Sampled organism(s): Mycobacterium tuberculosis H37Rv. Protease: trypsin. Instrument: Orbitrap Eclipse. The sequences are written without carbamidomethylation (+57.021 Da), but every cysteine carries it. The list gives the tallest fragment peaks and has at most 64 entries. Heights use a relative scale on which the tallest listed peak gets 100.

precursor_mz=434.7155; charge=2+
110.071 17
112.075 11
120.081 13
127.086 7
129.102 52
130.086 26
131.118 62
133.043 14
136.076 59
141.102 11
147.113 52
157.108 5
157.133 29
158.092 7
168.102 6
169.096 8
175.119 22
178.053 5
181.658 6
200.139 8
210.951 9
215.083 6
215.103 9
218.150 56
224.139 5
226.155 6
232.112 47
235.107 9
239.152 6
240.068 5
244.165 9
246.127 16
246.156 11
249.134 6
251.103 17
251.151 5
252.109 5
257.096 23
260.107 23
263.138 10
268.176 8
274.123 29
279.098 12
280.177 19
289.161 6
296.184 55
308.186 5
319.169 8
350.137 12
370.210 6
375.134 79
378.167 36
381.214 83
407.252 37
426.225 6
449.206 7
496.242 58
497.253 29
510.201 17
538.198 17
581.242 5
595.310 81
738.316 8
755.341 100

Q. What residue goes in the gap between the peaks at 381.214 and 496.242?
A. Difference 115.028, in line with aspartate (D) (residue mass 115.027).

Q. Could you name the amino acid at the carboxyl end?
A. Lysine, written K.

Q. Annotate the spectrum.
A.
129.102	y1-H2O
130.086	y1-NH3
133.043	immonium C(cam)
136.076	immonium Y
147.113	y1
200.139	y2-H2O
215.103	int VD
218.150	y2
232.112	int CV-CO
235.107	int YA
246.127	a2
251.103	int DY-CO
260.107	int CV
274.123	b2
279.098	int DY
350.137	int DYA
375.134	int CVD
378.167	int VDY
381.214	y3
449.206	int VDYA
496.242	y4
538.198	int CVDY
595.310	y5
738.316	y6-NH3
755.341	y6

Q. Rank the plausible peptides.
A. LCVDYAK, probability 99%

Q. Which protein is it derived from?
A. Probable acyl-CoA dehydrogenase FadE21 (fadE21, I6XFA9), residues 284 to 290.

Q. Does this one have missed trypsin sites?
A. There are none.